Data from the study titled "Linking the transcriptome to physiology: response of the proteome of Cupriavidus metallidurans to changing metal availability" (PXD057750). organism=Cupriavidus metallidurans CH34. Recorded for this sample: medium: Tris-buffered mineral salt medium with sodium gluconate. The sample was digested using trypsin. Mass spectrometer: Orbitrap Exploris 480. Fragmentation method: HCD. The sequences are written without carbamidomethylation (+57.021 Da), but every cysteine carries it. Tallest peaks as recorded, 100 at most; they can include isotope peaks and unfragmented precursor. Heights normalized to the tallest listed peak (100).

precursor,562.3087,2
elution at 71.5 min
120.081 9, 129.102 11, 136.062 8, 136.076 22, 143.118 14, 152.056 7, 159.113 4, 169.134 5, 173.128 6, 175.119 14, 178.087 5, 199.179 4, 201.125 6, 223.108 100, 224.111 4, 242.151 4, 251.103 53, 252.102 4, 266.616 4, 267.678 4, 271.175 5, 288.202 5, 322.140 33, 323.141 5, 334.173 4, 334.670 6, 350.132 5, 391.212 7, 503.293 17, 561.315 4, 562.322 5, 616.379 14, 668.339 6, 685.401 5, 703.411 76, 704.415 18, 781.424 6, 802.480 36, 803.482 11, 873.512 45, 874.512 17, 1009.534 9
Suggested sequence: SYAVSLSQLR, probability 99%
Theoretical neutral mass: 1122.6033 Da | Cleavages seen: 7 of 9 | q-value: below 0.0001 | Protein match: Toluene tolerance family protein (ttg2, Q1LFP2) | Location: 111-120 | Protein's organism: Cupriavidus metallidurans | Order not shown by the fragments: S1-Y2, S7-Q8
Annotated peaks: 223.11: a2 | 703.41: y6 | 251.10: b2 | 873.51: y8 | 802.48: y7 | 322.14: b3 | 136.08: Imm-Y | 704.42: y6 iso1 | 874.51: y8 iso1 | 503.29: y4 | 175.12: y1 | 616.38: y5 | 803.48: y7 iso1 | 201.13: internal SL | 173.13: internal SL-CO | 288.20: y2 | 685.40: y6-H2O | 323.14: b3 iso1 | 271.18: y2-NH3 | 224.11: a2 iso1 | 242.15: internal QL